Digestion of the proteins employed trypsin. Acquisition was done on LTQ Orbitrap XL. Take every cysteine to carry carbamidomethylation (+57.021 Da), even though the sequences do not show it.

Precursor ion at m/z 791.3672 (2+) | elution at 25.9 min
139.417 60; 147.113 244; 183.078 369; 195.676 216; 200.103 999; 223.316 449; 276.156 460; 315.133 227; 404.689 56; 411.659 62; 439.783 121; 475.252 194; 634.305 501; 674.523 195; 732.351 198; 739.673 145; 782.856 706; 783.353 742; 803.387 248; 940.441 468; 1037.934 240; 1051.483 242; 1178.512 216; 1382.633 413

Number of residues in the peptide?
14 amino acid residues.

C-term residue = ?
The residue is lysine (K).

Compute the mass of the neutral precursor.
(m/z − 1.00728) × 2 = 1580.720 Da.

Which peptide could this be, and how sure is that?
AQDAQQHAEQAQEK (prob. 0.99)

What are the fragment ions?
b2+: 200.103
parent-NH3++ isotope: 783.353
parent-NH3++: 782.856
y11++: 634.305
y8+: 940.441
y2+: 276.156
y12+: 1382.633
b2-NH3+: 183.078
y7+: 803.387
y1+: 147.113
y9-NH3+: 1051.483
b3+: 315.133
b11+: 1178.512
y6+: 732.351
y4+: 475.252

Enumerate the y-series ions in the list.
y1, y2, y4, y6, y7, y8, y11 and y12.

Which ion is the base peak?
m/z 200.103, ion b2+, the first 2 residues (AQ), charge 1+.

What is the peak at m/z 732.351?
At m/z 732.351: y6+, corresponding to the last 6 residues (EQAQEK), charge 1+.

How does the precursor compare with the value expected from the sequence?
The calculated value is m/z 791.3662, and the resulting error is +1.2 ppm.